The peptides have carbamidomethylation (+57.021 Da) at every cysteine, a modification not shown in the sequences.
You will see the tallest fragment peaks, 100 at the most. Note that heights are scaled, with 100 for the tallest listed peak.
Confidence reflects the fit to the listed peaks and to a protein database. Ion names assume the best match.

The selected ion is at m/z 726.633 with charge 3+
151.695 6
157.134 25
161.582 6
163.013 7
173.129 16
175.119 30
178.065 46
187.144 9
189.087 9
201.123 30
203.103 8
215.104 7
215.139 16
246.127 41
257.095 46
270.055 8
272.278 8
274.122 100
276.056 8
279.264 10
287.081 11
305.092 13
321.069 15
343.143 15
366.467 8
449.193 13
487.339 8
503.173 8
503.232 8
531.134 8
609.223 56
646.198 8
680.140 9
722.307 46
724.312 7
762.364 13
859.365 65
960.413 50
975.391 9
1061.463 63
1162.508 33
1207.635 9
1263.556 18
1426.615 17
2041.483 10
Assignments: y_1+ = 175.119; int. TT = 203.103; a_2+ = 246.127; b_2+ = 274.122; int. CGS-H2O = 287.081; int. CGS = 305.092; int. CC = 321.069; y_4+ = 449.193; y_5+ = 609.223; y_6+ = 722.307; y_7+ = 859.365; y_8+ = 960.413; y_9+ = 1061.463; y_10+ = 1162.508; y_11+ = 1263.556; y_12+ = 1426.615
Proposed peptide: LCCGSSSYTTTTHLCCGGR
Chance of being right: 99%
Modified residues: only the fixed ones
Molecular formula: C84H136N28O32S4
Calculated monoisotopic mass: 2176.8758 Da
Share of listed intensity explained: 61%
Cleavages seen: 11 of 18
Neutral mass: 2176.877 Da

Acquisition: Cleaved with trypsin. What were the spectra measured on? Q Exactive.